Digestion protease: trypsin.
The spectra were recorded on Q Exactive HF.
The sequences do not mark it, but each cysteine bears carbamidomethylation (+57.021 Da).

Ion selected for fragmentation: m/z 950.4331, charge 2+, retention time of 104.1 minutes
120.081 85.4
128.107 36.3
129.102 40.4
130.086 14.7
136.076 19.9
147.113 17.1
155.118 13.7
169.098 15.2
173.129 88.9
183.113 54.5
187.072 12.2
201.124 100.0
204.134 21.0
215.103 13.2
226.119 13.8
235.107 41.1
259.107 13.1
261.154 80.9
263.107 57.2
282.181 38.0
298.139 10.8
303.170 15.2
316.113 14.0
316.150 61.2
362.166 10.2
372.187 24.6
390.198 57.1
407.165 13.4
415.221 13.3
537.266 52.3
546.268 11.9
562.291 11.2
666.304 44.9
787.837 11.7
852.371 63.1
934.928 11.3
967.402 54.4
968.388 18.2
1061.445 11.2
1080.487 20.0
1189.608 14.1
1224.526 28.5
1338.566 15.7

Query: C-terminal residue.
K, lysine.

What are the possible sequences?
VTVDFNGSIDGEEFEGGK
How sure: 0.99

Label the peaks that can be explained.
120.081,imm(F)
129.102,y1-H2O
130.086,y1-NH3
147.113,y1
173.129,a2
183.113,b2-H2O
187.072,internal-GE
201.124,b2
204.134,y2
215.103,internal-VD
261.154,y3
282.181,b3-H2O
298.139,internal-TVD-H2O
316.113,internal-GEE
316.150,internal-TVD
372.187,y4-H2O
390.198,y4
415.221,b4
537.266,y5
562.291,b5
666.304,y6
852.371,y8
967.402,y9
1080.487,y10
1224.526,y12
1338.566,y13

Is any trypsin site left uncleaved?
No.

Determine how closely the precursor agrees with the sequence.
The error is -0.9 ppm, given a calculated m/z of 950.4340.

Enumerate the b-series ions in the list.
b2, b4 and b5.